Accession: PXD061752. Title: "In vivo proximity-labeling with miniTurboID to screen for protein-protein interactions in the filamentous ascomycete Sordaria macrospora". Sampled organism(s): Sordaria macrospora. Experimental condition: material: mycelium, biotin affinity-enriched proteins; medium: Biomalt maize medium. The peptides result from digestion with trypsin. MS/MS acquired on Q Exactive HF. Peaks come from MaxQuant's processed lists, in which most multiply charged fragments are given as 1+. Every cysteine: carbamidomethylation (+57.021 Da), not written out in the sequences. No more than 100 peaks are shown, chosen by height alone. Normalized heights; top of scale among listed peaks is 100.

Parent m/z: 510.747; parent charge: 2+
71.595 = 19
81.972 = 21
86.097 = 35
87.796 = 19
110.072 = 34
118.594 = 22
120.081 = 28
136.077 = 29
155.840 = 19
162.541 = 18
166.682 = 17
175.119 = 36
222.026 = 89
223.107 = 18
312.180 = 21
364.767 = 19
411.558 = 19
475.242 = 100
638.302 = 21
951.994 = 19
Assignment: (pyro)-QLASYYHR
How sure: high, 98%
Modified residues: cyclisation to pyroglutamate on the N-terminus; Matched intensity: 46%; Source protein: 26S proteasome regulatory subunit RPN1 (SMACR_04798, A0A8S9A7L0); Location: 739-746; Taxon: Sordaria macrospora
Explained peaks: y1 at 175.119, y2 at 312.180, y3 at 475.242, y4 at 638.302, L/I immonium at 86.097, H immonium at 110.072, Y immonium at 136.077